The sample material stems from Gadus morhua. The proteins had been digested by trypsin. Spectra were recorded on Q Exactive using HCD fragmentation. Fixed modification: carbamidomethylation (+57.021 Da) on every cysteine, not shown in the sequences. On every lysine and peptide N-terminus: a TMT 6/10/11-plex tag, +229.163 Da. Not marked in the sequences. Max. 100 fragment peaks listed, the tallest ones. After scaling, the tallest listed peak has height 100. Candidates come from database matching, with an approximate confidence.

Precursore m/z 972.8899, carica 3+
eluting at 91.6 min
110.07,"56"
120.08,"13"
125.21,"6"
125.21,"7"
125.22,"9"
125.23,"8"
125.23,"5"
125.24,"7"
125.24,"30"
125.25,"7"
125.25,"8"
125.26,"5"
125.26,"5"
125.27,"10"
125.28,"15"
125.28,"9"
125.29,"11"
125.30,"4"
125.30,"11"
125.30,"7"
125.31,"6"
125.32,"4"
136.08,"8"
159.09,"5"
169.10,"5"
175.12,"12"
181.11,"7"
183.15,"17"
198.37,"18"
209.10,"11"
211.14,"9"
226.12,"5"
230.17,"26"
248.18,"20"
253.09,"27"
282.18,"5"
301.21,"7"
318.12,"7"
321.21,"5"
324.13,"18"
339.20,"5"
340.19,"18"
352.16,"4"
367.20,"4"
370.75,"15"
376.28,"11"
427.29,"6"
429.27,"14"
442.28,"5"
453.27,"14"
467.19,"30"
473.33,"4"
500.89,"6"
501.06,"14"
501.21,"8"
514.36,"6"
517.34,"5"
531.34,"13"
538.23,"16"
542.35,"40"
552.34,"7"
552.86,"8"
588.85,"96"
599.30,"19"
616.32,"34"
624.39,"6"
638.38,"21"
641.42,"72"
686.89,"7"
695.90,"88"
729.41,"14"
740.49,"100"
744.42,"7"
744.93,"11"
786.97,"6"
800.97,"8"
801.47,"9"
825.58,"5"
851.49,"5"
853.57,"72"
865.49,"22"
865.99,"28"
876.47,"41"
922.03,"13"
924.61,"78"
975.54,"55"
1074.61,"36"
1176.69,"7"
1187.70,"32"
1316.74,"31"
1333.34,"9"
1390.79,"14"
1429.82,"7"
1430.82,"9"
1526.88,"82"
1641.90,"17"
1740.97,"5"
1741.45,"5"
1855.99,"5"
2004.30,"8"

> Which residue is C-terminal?
R, arginine.

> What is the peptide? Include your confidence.
AQLVVIAHDVDPIELVVFLPALCR, 99%

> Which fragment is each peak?
175.12 y1
616.32 y5
729.41 y6
876.47 y7
975.54 y8
1074.61 y9
1187.70 y10
1316.74 y11
1429.82 y12
1526.88 y13
1641.90 y14
1740.97 y15
1855.99 y16
301.21 b1
429.27 b2
542.35 b3
641.42 b4
740.49 b5
853.57 b6
924.61 b7
531.34 b8^2+
1176.69 b9
588.85 b9^2+
638.38 b10^2+
1390.79 b11
695.90 b11^2+
744.42 b12^2+
800.97 b13^2+
865.49 b14^2+
922.03 b15^2+
318.12 y2-NH3
599.30 y5-NH3
624.39 b4-NH3
686.89 b11-H2O^2+
514.36 a3
825.58 a6
169.10 int. PA
181.11 int. AH-CO
183.15 int. PI-CO
209.10 int. AH
211.14 int. PI
253.09 int. HD
282.18 int. LPA
324.13 int. AHD
340.19 int. PIE
352.16 int. HDV
453.27 int. PIEL
467.19 int. HDVD
552.34 int. PIELV
110.07 imm H
120.08 imm F
230.17 whole tag
744.93 b12^2+ isotope
801.47 b13^2+ isotope
865.99 b14^2+ isotope
1430.82 y12 isotope

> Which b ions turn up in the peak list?
b1, b2, b3, b4, b5, b6, b7, b8, b9, b10, b11, b12, b13, b14 and b15.

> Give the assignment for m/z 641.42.
The peak at m/z 641.42 belongs to b4, i.e. the first 4 residues (AQLV), charge 1+.